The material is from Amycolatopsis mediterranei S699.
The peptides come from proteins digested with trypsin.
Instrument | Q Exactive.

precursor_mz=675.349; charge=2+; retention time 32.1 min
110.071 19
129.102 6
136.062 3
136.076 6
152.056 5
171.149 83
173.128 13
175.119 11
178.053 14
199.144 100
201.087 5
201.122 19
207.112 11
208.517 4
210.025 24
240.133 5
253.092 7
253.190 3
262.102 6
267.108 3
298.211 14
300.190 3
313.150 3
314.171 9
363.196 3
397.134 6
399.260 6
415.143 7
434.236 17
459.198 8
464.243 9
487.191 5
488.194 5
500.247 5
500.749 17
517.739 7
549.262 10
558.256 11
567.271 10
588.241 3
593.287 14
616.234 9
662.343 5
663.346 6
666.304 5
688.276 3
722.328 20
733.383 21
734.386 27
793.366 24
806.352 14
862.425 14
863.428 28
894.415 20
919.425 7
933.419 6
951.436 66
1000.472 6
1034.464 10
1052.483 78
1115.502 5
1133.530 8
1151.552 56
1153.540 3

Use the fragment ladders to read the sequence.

At charge 2+, a precursor m/z of 675.349 gives a neutral mass of 1348.683 Da.

Series: y; read from: C-terminus; start: water plus a proton (19.018):
y1 175.119: +156.101 = R
y3 363.196: +188.077 = tentatively G + M, or S + T, order unknown
y4 464.243: +101.047 = T
y5 593.287: +129.044 = E
y6 722.328: +129.041 = E
y7 793.366: +71.038 = A
y8 894.415: +101.049 = T
y9 951.436: +57.021 = G
y10 1052.483: +101.047 = T
y11 1151.552: +99.069 = V
The whole peptide (MH+) lies 198.14 above the last y ion, matching a gap consistent with V + V

b ions in order from the N-terminus, measured from a proton (1.007):
b2 199.144: +198.137 = a gap consistent with V + V
b3 298.211: +99.067 = V
b4 399.260: +101.049 = T

Together the steps give {198.137}VTGTAEET{188.077}R, with each open stretch written as its mass.

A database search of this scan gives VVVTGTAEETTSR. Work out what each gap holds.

198.137 Da is VV, whose residues add up to 198.137.
188.077 Da is TS, whose residues add up to 188.080.
Its calculated mass is 1348.683 Da, and the precursor gives 1348.683.

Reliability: secure, 99%
Fragment matches: 199.14 = b2 | 171.15 = a2 | 1052.48 = y10 | 951.44 = y9 | 1151.55 = y11 | 793.37 = y7 | 894.42 = y8 | 722.33 = y6 | 201.12 = internal VT | 298.21 = b3 | 593.29 = y5 | 173.13 = internal VT-CO | 175.12 = y1 | 1034.46 = y10-H2O | 567.27 = y11-H2O++ | 464.24 = y4 | 1133.53 = y11-H2O | 517.74 = y10-H2O++ | 399.26 = b4 | 933.42 = y9-H2O | 201.09 = internal AE | 363.20 = y3 | 300.19 = internal VVT
Further peaks fit a co-eluting peptide: AYDHEAIDTSAR, charge 2, m/z 674.81; its peaks: 434.24 = y4 | 487.19 = b4 | 549.26 = y5 | 616.23 = b5 | 662.34 = y6 | 733.38 = y7 | 862.43 = y8